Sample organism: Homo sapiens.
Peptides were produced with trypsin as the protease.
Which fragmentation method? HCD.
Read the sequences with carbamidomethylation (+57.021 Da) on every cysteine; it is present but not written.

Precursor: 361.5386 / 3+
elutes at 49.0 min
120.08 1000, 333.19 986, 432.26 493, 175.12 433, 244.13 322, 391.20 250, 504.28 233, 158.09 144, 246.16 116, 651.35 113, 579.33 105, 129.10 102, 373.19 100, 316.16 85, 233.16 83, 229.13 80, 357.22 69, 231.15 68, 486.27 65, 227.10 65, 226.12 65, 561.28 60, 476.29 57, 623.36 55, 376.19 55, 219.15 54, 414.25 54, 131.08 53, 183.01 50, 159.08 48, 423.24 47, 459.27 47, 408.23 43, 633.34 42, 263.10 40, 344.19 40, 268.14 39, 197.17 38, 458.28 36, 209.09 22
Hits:
1. KDFIFVSAR (very strong, 99%)
Mods: none; Molecular formula: C51H79N13O13; Monoisotopic mass: 1081.5920 Da; Intensity explained: 86%; Protein: Phosphatidylinositol 3,4,5-trisphosphate 5-phosphatase 2 (INPPL1, O15357); Position in protein: 391-399; Precursor neutral mass: 1081.594 Da; Stretches of unproven order: K1-D2
Explained peaks:
120.08: imm F
131.08: internal SA-CO
158.09: y1-NH3
159.08: internal SA
175.12: y1
226.12: b2-H2O
227.10: b2-NH3
229.13: y2-NH3
244.13: b2
246.16: y2
263.10: internal DF
316.16: y3-NH3
333.19: y3
373.19: b3-H2O
376.19: internal DFI
391.20: b3
414.25: y4-H2O
432.26: y4
476.29: a4
486.27: b4-H2O
504.28: b4
579.33: y5
623.36: a5
633.34: b5-H2O
651.35: b5